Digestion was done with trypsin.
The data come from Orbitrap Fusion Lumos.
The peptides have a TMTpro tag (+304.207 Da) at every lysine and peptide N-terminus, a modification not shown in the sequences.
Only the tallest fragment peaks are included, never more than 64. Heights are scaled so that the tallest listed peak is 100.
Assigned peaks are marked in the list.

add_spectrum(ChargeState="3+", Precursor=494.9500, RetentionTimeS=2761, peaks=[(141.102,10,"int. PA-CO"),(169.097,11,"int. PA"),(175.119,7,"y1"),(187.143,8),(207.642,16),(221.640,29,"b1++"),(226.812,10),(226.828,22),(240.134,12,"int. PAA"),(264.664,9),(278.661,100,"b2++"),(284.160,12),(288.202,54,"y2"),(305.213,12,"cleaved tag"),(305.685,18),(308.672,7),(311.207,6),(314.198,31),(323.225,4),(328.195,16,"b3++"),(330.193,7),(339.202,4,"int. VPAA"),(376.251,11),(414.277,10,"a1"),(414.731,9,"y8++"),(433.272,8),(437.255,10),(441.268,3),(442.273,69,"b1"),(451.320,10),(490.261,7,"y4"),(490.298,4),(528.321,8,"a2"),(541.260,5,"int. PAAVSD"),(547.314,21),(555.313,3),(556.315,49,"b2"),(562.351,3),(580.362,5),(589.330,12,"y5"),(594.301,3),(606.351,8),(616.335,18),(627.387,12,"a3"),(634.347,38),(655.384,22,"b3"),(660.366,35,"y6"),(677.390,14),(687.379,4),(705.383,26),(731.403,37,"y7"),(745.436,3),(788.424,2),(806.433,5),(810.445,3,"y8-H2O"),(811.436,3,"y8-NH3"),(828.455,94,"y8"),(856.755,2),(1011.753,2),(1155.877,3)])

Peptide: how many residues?
Length: 11 residues.

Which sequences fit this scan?
1. HNVPAAVSDLR - 99%

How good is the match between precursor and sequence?
m/z (calc) = 494.9498; error = +0.4 ppm.